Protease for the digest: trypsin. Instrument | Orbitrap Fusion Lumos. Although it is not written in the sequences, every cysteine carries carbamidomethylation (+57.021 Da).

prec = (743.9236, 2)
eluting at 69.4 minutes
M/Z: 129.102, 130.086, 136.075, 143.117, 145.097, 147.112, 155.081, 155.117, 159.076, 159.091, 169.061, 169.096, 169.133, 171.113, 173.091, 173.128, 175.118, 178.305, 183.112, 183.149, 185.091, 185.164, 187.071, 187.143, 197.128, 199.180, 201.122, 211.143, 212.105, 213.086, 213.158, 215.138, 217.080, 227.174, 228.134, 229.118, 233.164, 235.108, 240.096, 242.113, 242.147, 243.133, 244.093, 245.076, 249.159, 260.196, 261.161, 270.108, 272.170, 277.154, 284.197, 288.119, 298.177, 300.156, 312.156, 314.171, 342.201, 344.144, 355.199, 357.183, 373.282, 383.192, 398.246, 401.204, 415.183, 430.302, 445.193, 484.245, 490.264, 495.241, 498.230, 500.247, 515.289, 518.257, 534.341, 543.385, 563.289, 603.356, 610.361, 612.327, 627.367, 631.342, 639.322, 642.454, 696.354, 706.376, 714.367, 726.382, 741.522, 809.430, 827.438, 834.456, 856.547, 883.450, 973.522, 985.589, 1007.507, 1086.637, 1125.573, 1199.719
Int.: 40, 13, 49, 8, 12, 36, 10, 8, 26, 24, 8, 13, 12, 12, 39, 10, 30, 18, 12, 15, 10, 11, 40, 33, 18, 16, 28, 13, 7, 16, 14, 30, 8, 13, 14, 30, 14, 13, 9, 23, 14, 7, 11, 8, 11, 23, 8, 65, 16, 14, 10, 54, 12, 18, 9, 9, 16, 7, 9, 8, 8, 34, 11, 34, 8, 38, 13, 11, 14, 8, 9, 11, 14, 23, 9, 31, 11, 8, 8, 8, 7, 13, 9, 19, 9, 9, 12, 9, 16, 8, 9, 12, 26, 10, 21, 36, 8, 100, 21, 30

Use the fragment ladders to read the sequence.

The precursor, m/z 743.9236 with charge state 2+, has neutral mass 1485.833 Da.

With water plus a proton (19.018) as the starting point, the y ladder from the C-terminus reads:
y1 147.112: +128.094 = K
y2 260.196: +113.084 = L/I
y3 373.282: +113.086 = L/I
y4 430.302: +57.020 = G
y5 543.385: +113.083 = L/I
y6 642.454: +99.069 = V
y7 741.522: +99.068 = V
y8 856.547: +115.025 = perhaps D
y9 985.589: +129.042 = E
y10 1086.637: +101.048 = T
y11 1199.719: +113.082 = L/I
Interval from the last y ion to the full peptide (MH+): 287.12 = a gap (could be T + W, in either order)

Start at 1.007 (a proton) and follow the b series from the N-terminus:
b? 187.071: +186.064 = a gap (could be W, or A + D, or E + G, in either order)
b? 288.119: +101.048 = T
b? 401.204: +113.085 = L/I

Together the steps give <186.064>TLTE<115.025>VVLGLLK, with each open stretch written as its mass. Each L may be isoleucine.

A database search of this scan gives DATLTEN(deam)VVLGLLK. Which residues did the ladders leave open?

- DA: calculated 186.064, observed 186.064
- N(deam): calculated 115.027, observed 115.025
Whole peptide: calculated 1485.829 Da, measured 1485.833.

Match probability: 0.99
Peaks accounted for:
y1 +K 147.112
y2 +L 260.196
y3 +L 373.282
y4 +G 430.302
y5 +L 543.385
y6 +V 642.454
y7 +V 741.522
y8 +N(deam) 856.547
y9 +E 985.589
y10 +T 1086.637
y11 +L 1199.719
b2 +DA 187.071
b3 +T 288.119
b4 +L 401.204
y1-H2O 129.102
y1-NH3 130.086
b2-H2O 169.061
b3-H2O 270.108
b4-H2O 383.192
a2 159.076
LGL internal 284.197
N(deam)VV internal 314.171
EN(deam)V internal 344.144
TEN(deam)V internal 445.193